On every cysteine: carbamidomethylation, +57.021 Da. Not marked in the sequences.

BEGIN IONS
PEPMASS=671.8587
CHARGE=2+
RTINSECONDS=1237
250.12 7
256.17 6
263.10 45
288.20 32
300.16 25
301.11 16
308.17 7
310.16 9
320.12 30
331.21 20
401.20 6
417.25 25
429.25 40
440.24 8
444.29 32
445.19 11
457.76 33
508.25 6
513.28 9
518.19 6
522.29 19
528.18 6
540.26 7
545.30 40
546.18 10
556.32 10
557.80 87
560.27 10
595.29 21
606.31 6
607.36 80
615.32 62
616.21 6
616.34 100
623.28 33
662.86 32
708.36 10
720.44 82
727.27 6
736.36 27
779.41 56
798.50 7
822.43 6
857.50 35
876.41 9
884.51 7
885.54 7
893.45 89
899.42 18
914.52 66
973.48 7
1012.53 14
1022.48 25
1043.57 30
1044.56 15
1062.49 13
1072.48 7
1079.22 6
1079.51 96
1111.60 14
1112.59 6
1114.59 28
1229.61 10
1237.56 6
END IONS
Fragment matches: 331.21 y3 +VGR; 444.29 y4 +L; 607.36 y5 +Y; 720.44 y6 +L; 857.50 y7 +H; 429.25 y7^2+; 914.52 y8 +G; 457.76 y8^2+; 1043.57 y9 +E; 522.29 y9^2+; 1114.59 y10 +A; 557.80 y10^2+; 615.32 y11^2+ +D; 300.16 b3 +LDA; 623.28 b6 +EGH; 736.36 b7 +L; 899.42 b8 +Y; 513.28 y9-H2O^2+; 606.31 y11-H2O^2+; 595.29 a6; 708.36 a7; 662.86 parent-H2O^2+; 308.17 internal-GHL
What it could be:
- LDAEGHLYLVGR (0.99)
Chemical formula: C60H95N17O18
Calculated monoisotopic mass: 1341.7041 Da
Precursor mass error: -0.9 ppm
Stretches of unproven order: V10-R12

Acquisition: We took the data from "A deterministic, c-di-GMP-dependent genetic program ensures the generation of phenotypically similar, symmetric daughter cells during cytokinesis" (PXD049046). This one is from Myxococcus xanthus. Cleaved with trypsin. The peptide ions were fragmented by HCD; the mass spectrometer was Orbitrap Exploris 480.